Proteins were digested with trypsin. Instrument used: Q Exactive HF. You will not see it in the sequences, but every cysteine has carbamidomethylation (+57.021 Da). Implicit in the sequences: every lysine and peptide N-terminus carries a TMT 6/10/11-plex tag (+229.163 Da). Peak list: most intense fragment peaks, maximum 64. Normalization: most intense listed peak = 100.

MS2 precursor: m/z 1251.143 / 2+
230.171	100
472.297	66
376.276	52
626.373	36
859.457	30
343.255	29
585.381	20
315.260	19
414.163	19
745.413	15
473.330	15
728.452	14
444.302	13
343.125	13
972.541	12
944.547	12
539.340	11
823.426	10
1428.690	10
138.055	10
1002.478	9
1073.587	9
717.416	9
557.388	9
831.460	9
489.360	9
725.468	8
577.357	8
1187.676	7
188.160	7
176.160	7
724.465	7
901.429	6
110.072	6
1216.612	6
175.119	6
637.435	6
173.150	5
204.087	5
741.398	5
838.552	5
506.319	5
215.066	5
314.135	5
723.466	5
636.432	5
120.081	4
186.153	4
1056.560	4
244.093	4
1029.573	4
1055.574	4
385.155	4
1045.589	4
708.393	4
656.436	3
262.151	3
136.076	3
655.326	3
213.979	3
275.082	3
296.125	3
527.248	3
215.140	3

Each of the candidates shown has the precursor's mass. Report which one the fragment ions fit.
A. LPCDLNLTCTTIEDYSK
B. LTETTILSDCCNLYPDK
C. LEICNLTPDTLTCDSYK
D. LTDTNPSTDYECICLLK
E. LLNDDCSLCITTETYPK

LEICNLTPDTLTCDSYK, choice C. For the b and y ions, the match counts are 5 for A, 3 for B, 15 for C, 4 for D and 3 for E.

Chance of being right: 0.99
Peak assignments:
ion	m/z
imm. Y	136.076
int LT	215.140
whole tag	230.171
int CN	275.082
int TPD-H2O	296.125
int TPD	314.135
a1	315.260
b1	343.255
y1	376.276
a2	444.302
b2	472.297
y2	539.340
a3	557.388
b3	585.381
y3	626.373
a4	717.416
y4	741.398
b4	745.413
a5	831.460
b5	859.457
y5	901.429
a6	944.547
b6	972.541
y6	1002.478
a7	1045.589
b7-H2O	1055.574
b7-NH3	1056.560
b7	1073.587
y8	1216.612
y10	1428.690